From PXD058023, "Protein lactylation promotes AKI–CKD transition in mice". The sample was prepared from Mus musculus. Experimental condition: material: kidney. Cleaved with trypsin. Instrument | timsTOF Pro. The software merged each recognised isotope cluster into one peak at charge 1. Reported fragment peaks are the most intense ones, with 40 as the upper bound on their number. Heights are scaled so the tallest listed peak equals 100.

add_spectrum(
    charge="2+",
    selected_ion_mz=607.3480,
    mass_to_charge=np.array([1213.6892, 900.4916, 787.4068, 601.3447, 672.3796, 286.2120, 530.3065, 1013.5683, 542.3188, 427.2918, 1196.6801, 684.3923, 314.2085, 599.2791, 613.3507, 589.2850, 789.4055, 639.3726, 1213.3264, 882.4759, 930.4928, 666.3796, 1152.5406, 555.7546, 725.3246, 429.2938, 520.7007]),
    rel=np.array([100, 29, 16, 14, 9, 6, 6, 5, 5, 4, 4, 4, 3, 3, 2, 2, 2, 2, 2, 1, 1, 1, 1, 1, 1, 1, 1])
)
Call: K[+72.0211]LLDAAGANLR
Posterior probability: 0.90
PTMs: lactylation on K1
Backbone bonds with an ion: 6 of 10
Organism: Mus musculus
Peak annotations:
- 1213.69: prec
- 900.49: y9
- 787.41: y8
- 601.34: y6
- 672.38: y7
- 286.21: a2
- 530.31: y5
- 1013.57: y10
- 542.32: b4
- 427.29: b3
- 684.39: b6
- 314.21: b2
- 613.35: b5
- 882.48: y9-H2O
- 666.38: b6-H2O